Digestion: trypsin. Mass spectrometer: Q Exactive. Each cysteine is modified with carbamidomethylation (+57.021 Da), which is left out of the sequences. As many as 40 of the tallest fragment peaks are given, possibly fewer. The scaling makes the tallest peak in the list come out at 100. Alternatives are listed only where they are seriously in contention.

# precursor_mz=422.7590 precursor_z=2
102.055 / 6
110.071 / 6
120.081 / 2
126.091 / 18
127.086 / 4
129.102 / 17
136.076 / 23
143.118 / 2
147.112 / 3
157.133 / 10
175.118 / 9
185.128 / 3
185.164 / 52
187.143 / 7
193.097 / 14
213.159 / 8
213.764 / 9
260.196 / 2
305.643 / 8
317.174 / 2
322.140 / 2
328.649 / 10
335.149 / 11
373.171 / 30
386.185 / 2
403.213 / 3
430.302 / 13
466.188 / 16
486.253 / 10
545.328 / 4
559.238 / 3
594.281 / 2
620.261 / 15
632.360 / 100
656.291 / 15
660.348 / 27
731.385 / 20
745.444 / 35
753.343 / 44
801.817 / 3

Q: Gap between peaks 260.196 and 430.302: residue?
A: Peak-to-peak difference 170.106; matches lysine (K) with acetylation, residue mass 170.106.

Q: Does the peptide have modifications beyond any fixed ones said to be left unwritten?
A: Yes, it is modified: acetylation on K5.

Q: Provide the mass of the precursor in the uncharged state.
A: 843.503 Da = 2 × (m/z − 1.00728).

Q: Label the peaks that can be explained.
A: {"147.112": "y1 +K", "260.196": "y2 +L", "430.302": "y3 +K[Acetyl]", "545.328": "y4 +D", "632.360": "y5 +S", "745.444": "y6 +L", "213.159": "b2 +VL", "129.102": "y1-H2O", "185.164": "a2", "373.171": "internal SDK[Acetyl]", "486.253": "internal LSDK[Acetyl]", "126.091": "imm(K(ac)-NH3)", "143.118": "imm(K(ac))"}

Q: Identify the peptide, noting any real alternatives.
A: VLSDK[Acetyl]LK
Conf.: very high

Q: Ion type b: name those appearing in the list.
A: b2.

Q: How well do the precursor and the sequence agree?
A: The error is -3.7 ppm, given a calculated m/z of 422.7606.